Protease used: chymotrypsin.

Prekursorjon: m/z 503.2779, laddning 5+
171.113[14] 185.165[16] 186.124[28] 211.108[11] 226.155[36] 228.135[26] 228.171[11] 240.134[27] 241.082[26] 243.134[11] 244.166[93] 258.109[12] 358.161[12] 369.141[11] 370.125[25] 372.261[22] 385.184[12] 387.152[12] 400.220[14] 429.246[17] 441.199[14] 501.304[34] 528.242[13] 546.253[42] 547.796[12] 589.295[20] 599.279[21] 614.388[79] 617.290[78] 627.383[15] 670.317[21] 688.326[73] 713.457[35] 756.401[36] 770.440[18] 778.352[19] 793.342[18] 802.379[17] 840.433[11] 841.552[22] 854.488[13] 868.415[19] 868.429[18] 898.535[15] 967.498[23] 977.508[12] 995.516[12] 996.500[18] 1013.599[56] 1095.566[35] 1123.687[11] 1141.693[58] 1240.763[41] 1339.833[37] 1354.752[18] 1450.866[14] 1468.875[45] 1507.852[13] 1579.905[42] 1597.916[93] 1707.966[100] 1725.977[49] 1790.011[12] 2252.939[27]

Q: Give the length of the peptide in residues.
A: 24 residues in total.

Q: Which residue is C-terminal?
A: K = lysine.

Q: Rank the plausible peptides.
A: GKSSEGAAVQEEVVKGDKVIEKPK (confidence 99%)

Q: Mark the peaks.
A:
171.113 → internal AV
186.124 → b2
226.155 → y2-18
228.135 → internal VQ
228.171 → internal VK
243.134 → internal IE
244.166 → y2
258.109 → internal QE
358.161 → internal EEV
369.141 → internal QEE-18
372.261 → y3
387.152 → internal QEE
400.220 → internal VKGD
429.246 → internal KGDK
501.304 → y4
528.242 → b6-18
546.253 → b6
589.295 → a7
599.279 → b7-18
614.388 → y5
617.290 → b7
670.317 → b8-18
688.326 → b8
713.457 → y6
841.552 → y7
854.488 → y15-18(2+)
1013.599 → y9
1123.687 → y10-18
1141.693 → y10
1240.763 → y11
1339.833 → y12
1450.866 → y13-18
1468.875 → y13
1579.905 → y14-18
1597.916 → y14
1707.966 → y15-18
1725.977 → y15

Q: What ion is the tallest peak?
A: Assignment for m/z 1707.966: y15-18, i.e. the last 15 residues (QEEVVKGDKVIEKPK), charge 1+ after loss of water.